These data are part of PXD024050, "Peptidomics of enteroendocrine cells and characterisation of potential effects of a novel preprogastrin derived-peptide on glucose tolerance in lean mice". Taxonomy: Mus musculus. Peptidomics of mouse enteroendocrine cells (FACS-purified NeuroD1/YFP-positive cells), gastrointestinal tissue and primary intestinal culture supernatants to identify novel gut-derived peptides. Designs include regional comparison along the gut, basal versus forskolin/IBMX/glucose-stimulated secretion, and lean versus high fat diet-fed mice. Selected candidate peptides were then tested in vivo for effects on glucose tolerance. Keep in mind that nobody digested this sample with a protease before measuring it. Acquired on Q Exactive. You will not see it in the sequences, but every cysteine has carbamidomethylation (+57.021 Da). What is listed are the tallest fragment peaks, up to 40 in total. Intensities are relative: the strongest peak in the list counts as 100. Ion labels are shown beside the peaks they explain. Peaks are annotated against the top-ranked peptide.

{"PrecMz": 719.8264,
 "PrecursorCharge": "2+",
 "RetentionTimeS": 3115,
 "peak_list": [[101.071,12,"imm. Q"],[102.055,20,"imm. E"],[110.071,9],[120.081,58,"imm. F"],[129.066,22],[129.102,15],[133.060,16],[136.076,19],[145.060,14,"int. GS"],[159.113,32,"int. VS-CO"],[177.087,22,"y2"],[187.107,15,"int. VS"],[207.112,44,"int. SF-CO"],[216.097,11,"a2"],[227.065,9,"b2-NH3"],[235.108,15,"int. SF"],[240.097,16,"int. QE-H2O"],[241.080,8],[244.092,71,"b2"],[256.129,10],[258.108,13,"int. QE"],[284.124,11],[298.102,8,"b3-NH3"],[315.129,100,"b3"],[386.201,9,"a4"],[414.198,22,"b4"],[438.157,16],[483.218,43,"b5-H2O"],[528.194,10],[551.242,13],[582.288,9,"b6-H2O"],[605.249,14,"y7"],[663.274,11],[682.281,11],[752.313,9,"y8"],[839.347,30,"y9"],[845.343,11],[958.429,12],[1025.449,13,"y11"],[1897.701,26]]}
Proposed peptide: DQAVSVSFGGQEGSA, very strong, 99%
Mods: none
Calculated mass: 1437.6372 Da
Error: +0.7 ppm
Matched intensity: 73%
Bond coverage: 7 of 14
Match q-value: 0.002
Neutral mass: 1437.638 Da